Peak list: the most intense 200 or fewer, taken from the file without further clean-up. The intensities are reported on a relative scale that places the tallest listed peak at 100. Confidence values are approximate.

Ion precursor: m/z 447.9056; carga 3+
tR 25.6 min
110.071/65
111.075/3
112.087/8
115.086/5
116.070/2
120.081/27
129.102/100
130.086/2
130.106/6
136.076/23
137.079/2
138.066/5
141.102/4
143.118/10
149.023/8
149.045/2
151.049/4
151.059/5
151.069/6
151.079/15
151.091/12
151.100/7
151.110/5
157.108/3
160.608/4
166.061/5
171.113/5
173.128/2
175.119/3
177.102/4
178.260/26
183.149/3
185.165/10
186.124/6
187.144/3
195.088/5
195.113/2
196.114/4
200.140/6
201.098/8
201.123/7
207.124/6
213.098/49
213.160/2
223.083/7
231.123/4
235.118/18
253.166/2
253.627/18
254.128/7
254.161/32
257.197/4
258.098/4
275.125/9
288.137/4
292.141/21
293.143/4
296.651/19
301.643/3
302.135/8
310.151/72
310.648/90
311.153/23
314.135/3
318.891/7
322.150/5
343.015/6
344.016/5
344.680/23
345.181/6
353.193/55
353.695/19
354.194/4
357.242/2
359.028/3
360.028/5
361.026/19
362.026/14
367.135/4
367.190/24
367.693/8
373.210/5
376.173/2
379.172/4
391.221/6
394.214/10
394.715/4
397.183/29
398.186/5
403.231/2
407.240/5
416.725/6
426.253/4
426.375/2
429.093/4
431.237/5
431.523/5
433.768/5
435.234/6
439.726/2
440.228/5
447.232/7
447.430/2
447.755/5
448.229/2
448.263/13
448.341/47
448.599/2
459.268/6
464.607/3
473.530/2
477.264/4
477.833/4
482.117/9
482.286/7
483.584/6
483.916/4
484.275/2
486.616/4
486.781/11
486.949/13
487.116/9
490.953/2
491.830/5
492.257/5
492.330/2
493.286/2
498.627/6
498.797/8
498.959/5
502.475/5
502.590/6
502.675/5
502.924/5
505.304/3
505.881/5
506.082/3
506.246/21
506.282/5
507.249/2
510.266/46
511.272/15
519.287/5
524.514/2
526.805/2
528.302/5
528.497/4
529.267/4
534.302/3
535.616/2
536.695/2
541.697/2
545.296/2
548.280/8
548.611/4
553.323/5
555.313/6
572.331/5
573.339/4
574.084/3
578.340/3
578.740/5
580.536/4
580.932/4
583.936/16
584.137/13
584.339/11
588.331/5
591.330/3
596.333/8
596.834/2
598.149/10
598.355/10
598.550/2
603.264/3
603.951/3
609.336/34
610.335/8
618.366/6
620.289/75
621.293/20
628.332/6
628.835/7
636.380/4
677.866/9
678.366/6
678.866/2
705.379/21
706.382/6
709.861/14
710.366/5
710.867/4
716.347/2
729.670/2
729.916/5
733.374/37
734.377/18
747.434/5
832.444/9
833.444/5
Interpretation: RPHDNIVISPHG
Probability correct: 0.99
Runners-up: nothing close
Mods: none
Chemical formula: C58H92N20O17
Error: +0.0 ppm
Cleavages seen: 9 of 11
Peak assignments:
imm. H	110.071
imm. H isotope	111.075
imm. R-NH3	112.087
internal IS-CO	173.128
internal IV-CO	185.165
y(2)-H2O	195.088
b(3)++	196.114
internal IS	201.123
internal PH-CO	207.124
y(2)	213.098
internal IV	213.160
internal PH	235.118
b(4)++	253.627
b(4)++ isotope	254.128
b(2)	254.161
y(3)-H2O	292.141
y(3)-H2O isotope	293.143
b(5)-H2O++	301.643
b(5)-NH3++	302.135
y(3)	310.151
b(5)++	310.648
b(5)++ isotope	311.153
internal SPH	322.150
internal HDN	367.135
b(6)++	367.190
b(6)++ isotope	367.693
b(3)-H2O	373.210
y(4)-H2O	379.172
b(3)	391.221
y(4)	397.183
y(4) isotope	398.186
b(7)++	416.725
internal ISPH	435.234
y(5)-H2O	492.257
b(4)	506.246
b(4) isotope	507.249
y(5)	510.266
y(5) isotope	511.272
y(6)-H2O	591.330
b(5)-NH3	603.264
y(6)	609.336
y(6) isotope	610.335
b(5)	620.289
b(5) isotope	621.293
a(6)	705.379
a(6) isotope	706.382
b(6)-NH3	716.347
b(6)	733.374
b(6) isotope	734.377
b(7)	832.444
b(7) isotope	833.444

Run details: In terms of species, the sample is from Homo sapiens. The peptides were measured without protease digestion. The peptide ions were fragmented by HCD; the mass spectrometer was Orbitrap Fusion Lumos.